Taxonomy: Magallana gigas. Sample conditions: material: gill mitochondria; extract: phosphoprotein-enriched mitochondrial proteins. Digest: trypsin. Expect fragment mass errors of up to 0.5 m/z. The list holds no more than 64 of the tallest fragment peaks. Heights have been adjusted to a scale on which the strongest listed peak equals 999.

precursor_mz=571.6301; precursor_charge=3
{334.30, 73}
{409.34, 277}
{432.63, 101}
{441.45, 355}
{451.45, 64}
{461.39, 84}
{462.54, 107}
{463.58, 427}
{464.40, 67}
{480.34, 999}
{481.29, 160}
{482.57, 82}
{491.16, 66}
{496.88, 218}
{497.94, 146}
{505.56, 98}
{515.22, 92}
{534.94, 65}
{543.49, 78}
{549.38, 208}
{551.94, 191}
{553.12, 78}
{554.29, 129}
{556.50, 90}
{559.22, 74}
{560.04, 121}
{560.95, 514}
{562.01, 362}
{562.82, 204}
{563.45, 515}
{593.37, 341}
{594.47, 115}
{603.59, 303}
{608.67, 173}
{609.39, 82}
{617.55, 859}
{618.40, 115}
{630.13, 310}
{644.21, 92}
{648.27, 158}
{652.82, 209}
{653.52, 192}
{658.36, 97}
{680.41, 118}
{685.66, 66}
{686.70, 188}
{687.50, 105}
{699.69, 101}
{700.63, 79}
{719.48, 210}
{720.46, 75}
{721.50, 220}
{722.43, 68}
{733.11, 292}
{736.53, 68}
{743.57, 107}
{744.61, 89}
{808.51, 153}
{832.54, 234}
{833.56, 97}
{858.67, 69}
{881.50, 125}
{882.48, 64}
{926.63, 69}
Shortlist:
1) FTNKDIIC(cam)QIAYAR - 0.99
Mods: carbamidomethylation on C8
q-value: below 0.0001
Precursor neutral mass: 1711.868 Da
Order not fixed by the main ion series: F1-T2, N3-D5, Y12-R14
Fragment assignments:
409.34	y3
441.45	y7++
480.34	y4
481.29	y4 isotope
496.88	b8++
554.29	y9++
560.95	b9++
593.37	y5
594.47	y5 isotope
617.55	b10++
652.82	b11++
719.48	b6
720.46	b6 isotope
721.50	y6
722.43	y6 isotope
733.11	y12++
832.54	b7
833.56	b7 isotope
881.50	y7
882.48	y7 isotope